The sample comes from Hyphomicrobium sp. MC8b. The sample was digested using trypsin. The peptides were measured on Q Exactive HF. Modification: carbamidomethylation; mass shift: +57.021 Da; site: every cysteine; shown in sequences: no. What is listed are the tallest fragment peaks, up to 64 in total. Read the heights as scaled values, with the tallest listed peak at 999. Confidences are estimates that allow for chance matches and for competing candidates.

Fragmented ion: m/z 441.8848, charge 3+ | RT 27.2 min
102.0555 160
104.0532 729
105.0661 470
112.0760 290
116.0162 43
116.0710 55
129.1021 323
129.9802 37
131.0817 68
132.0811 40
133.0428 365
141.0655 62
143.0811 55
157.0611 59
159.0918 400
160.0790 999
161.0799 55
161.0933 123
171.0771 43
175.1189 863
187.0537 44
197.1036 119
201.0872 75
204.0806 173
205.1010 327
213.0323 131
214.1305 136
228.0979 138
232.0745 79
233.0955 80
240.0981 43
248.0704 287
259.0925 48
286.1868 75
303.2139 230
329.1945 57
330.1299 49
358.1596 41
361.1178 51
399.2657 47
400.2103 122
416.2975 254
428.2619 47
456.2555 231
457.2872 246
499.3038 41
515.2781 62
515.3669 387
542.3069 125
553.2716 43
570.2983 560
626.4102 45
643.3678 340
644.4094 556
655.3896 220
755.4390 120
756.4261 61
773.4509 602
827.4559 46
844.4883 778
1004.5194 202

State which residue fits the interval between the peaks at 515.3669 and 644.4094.
It works out to 129.0425, which fits glutamate (E) (residue mass 129.0426).

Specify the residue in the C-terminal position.
Arginine, symbol R.

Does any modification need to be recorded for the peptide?
Nope.

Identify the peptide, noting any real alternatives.
1) MTSCAEEVLKR (prob. 99%)

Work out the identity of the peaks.
y1 = 175.1189, y2 = 303.2139, y3 = 416.2975, y4 = 515.3669, y5 = 644.4094, y6 = 773.4509, y7 = 844.4883, y8 = 1004.5194, b2 = 233.0955, y2-NH3 = 286.1868, y6-H2O = 755.4390, y6-NH3 = 756.4261, y7-NH3 = 827.4559, a2 = 205.1010, internal AE = 201.0872, internal CA-CO = 204.0806, internal CA = 232.0745, internal SC = 248.0704, internal EE = 259.0925, internal AEE = 330.1299, internal EEV = 358.1596, internal CAE = 361.1178, imm E = 102.0555, imm M = 104.0532, imm C(cam) = 133.0428
Apparently also in the isolation window: RLGENIWGRPK (3+, m/z 442.59): b4 = 456.2555, y4 = 457.2872, b5 = 570.2983, y5 = 643.3678